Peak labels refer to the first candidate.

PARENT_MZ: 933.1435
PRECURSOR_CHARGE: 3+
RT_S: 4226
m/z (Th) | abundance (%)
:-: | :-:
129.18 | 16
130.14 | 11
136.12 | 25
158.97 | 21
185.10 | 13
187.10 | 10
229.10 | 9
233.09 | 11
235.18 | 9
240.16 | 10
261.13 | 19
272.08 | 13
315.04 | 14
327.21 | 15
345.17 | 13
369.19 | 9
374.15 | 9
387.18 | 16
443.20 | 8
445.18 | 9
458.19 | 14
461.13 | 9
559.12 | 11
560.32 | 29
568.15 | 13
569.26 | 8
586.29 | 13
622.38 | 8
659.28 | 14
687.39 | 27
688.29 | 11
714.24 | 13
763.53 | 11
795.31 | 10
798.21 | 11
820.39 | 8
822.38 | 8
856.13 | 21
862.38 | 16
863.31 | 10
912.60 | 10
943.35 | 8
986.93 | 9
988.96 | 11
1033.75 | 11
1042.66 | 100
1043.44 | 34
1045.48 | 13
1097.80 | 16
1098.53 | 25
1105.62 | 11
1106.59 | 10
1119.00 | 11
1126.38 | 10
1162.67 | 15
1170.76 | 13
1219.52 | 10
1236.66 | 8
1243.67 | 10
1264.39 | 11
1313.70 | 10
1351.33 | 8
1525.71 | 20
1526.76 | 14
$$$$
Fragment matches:
y(18)(2+): 1042.66
y(6): 687.39
imm. Y: 136.12
y(15)(2+): 856.13
y(13): 1525.71
b(4): 387.18
b(16)-18(2+): 862.38
b(5): 458.19
y(13) isotope: 1526.76
b(3): 272.08
b(7): 714.24
b(6)-18: 568.15
b(6): 586.29
y(20)(2+): 1170.76
y(13)(2+): 763.53
y(6) isotope: 688.29
y(11): 1313.70
y(16)(2+): 912.60
b(4)-18: 369.19
y(4): 461.13
y(8): 943.35
y(4)-18: 443.20
y(14)(2+): 820.39
Putative peptide: SAIDAQQPYIANPDAWLKQPENISK
Assignment confidence: confident
PTMs: none
Bond coverage: 13 of 24
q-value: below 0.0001
Precursor neutral mass: 2796.409 Da
Stretches of unproven order: S1-I3, P8-Y9, P13-D14, A15-L17, K18-Q19, P20-E21, N22-K25

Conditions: Protein cleavage by trypsin. Fragment spectra were generated by HCD and measured on Orbitrap Fusion. Expect fragment mass errors of up to 0.5 m/z.